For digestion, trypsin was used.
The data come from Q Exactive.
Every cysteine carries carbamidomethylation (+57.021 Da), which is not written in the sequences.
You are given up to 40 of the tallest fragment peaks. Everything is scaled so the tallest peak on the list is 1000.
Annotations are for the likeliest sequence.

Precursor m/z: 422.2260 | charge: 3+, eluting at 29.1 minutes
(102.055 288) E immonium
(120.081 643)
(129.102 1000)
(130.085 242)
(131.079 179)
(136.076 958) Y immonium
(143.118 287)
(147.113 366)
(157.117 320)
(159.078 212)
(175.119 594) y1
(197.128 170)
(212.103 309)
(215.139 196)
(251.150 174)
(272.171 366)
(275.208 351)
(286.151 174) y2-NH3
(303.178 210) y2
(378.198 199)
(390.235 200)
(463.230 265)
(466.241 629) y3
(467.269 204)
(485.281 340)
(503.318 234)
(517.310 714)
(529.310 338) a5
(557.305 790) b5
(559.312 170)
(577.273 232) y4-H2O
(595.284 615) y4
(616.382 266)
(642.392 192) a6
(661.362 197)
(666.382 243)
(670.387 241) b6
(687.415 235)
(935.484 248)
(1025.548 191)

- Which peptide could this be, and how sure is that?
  {"LRDTALEYQR": 0.99}

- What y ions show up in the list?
  y1, y2, y3 and y4.

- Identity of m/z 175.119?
  Identity of m/z 175.119: y1 - the last residue (R), charge 1+.